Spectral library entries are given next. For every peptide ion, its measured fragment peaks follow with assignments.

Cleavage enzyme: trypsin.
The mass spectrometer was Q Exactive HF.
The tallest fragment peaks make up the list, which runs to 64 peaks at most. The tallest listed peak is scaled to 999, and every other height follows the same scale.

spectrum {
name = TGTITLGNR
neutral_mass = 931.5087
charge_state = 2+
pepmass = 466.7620
mz;Intensity;Ion
101.0711;31;
102.0548;35;
104.0528;58;
110.0714;106;
113.0709;28;
115.0860;26;
120.0811;55;
129.1020;164;
130.0861;55;
131.0812;103;a2
136.0755;81;
147.1122;74;
157.1331;131;
158.0920;40;y1-NH3
159.0757;281;b2
159.0912;67;
169.1331;97;
170.0598;74;
175.1186;189;y1
185.1290;68;
187.1435;246;internal TI-CO
197.1283;61;internal TI-H2O
201.1229;30;
210.0939;62;
214.1179;97;
215.1018;31;
215.1386;108;internal TI
216.0969;26;
226.1544;58;
232.1288;35;a3
242.1127;209;b3-H2O
254.1493;32;
260.1233;215;b3
272.1339;28;y2-NH3
272.1675;27;
289.1607;36;y2
312.1280;27;
327.2019;162;
329.1553;54;y3-NH3
346.1823;309;y3
355.1968;73;b4-H2O
357.1989;61;
358.1351;28;
373.2147;32;
378.7199;110;y7-H2O²⁺
407.2310;43;y8-H2O²⁺
442.2392;29;y4-NH3
456.2444;26;b5-H2O
459.2661;265;y4
488.2801;32;
516.2863;38;
542.3041;28;y5-H2O
543.2856;38;y5-NH3
560.3137;999;y5
570.2955;29;
617.3221;53;
673.3978;291;y6
674.4110;69;
700.3574;64;
748.3627;95;
774.4507;108;y7
819.3955;72;
831.4704;90;y8
832.4633;29;
}
Match confidence: confident

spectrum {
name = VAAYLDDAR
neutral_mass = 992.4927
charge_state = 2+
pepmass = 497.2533
mz;Intensity;Ion
101.0708;59;
102.0549;130;
110.0710;83;
120.0805;421;
129.1018;283;
130.0860;111;
136.0752;999;immonium Y
143.1174;173;a2
147.1122;200;
155.0808;63;
158.0920;47;y1-NH3
171.0765;43;
171.1122;164;b2
171.1487;57;
173.0916;166;
173.1280;51;
175.1184;221;y1
177.1012;36;
183.1122;35;
199.0710;35;
201.0865;60;
201.1229;57;
202.0858;66;
205.0963;38;
207.1109;62;
210.4778;39;
218.1497;85;
235.1072;44;
240.1337;40;
242.1493;56;b3
246.1554;187;y2
258.1441;57;
265.1172;351;
272.1240;52;
275.1704;43;
288.2031;46;
293.1122;75;
344.1447;40;internal LDD
359.2383;63;
361.1820;34;y3
422.2371;79;
458.3076;145;
469.3239;38;
476.2072;50;y4
487.7511;35;
521.3041;48;
547.3098;47;
548.3096;51;
587.3513;138;
589.2922;89;y5
595.3182;38;
596.2766;36;
683.3682;60;
685.3478;54;
693.4277;47;
701.3937;101;
702.3767;449;
752.3550;93;y6
792.4193;58;
794.4180;72;
823.3947;164;y7
831.4180;145;
845.4672;62;
894.4342;69;y8
}
Match confidence: confident

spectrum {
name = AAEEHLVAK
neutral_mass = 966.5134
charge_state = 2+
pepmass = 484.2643
mz;Intensity;Ion
102.0549;133;immonium E
110.0715;771;immonium H
112.0871;112;
115.0866;440;a2
116.0703;131;
120.0803;79;
129.0647;72;
129.1022;999;y1-H2O
130.0499;81;
130.0859;383;y1-NH3
136.0753;338;
143.0814;340;b2
147.1127;492;y1
155.0815;95;
160.7438;57;
161.0920;65;
173.0924;72;
173.1282;212;
175.1183;234;
199.1074;91;
199.1796;78;
201.1227;80;y2-NH3
210.3904;275;
218.1495;207;y2
223.1544;181;
239.1169;58;
240.1347;77;
244.1652;339;
251.1495;235;
255.1461;80;
288.2009;91;
317.2176;90;y3
319.2518;68;
333.1857;71;
345.2133;65;
361.6985;55;
378.1395;87;internal EEH-H2O
387.1531;88;
396.1491;99;internal EEH
404.2201;163;y7-H2O²⁺
405.1660;138;
408.6884;62;
415.1506;216;
430.2998;78;y4
432.1740;163;
433.1597;282;
439.1860;59;
439.9812;80;
442.2657;159;
448.7437;221;y8²⁺
449.1943;89;
449.2550;74;
450.1807;143;
467.2077;99;
479.2592;119;internal EHLV
509.2335;85;internal EEHL
567.3563;124;y5
608.2988;94;
651.3146;112;b6
679.3441;159;
696.3998;150;y6
729.3726;94;
750.3813;79;b7
825.4408;190;y7
}
Match confidence: confident